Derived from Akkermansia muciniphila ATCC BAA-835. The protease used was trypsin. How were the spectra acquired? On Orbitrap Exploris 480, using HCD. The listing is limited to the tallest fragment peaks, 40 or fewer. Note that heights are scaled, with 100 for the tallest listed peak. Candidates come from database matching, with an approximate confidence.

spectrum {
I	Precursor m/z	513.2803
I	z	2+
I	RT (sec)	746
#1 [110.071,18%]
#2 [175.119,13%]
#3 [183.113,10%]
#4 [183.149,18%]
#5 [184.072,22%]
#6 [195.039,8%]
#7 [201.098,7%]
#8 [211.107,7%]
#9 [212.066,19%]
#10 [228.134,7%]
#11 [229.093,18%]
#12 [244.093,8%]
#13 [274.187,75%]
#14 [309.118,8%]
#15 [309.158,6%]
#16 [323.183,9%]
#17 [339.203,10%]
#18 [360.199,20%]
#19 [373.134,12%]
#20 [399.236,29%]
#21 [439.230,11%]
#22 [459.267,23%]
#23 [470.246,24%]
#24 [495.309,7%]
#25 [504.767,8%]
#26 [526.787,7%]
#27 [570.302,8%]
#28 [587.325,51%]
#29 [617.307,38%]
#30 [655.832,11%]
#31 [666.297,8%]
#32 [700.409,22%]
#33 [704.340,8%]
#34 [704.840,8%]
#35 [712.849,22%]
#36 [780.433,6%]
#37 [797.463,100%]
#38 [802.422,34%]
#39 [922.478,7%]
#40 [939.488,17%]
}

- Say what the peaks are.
  y1 175.119
y3 360.199
y4 459.267
y5 587.325
y6 700.409
y7 797.463
y7^2 399.236
b2 229.093
b4 439.230
y5-NH3 570.302
y7-NH3 780.433
b2-NH3 212.066
b3-NH3 309.118
a2 201.098
prec-NH3^2 504.767
int QV 228.134
int PIQ 339.203

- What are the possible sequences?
  NNPIQVGQR, confident, 99%